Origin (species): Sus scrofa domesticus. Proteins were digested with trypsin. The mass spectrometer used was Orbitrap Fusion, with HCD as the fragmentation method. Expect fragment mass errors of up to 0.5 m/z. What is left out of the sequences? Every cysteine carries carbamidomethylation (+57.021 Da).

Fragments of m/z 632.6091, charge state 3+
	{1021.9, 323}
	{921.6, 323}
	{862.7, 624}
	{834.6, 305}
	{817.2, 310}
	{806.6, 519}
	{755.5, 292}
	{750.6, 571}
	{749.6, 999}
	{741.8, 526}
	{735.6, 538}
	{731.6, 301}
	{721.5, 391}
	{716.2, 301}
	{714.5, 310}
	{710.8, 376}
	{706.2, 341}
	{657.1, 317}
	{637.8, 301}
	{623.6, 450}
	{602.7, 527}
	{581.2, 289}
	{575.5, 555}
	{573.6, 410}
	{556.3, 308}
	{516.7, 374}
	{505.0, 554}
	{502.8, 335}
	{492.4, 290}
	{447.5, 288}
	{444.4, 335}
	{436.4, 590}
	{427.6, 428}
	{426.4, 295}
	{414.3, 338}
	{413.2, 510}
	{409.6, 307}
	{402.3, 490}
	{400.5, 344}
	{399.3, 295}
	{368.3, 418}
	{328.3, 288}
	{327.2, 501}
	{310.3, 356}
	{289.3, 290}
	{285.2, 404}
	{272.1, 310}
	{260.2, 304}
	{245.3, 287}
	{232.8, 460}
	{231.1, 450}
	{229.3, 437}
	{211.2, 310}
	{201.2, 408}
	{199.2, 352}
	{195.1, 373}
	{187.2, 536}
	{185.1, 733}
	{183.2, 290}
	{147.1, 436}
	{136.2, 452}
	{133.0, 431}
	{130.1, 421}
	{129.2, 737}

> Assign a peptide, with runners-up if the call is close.
QCFPSELLDACTFHGN 0.99

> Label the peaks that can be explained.
327.2 is y3, 575.5 is y5, 735.6 is y6, 806.6 is y7, 921.6 is y8, 289.3 is b2, 436.4 is b3, 749.6 is b6, 862.7 is b7, 581.2 is b10^2+, 750.6 is b6 M+1

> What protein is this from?
Inhibitor of carbonic anhydrase (INHCA, Q29545), residues 689 to 704; it is shared, with other genes numbering 6.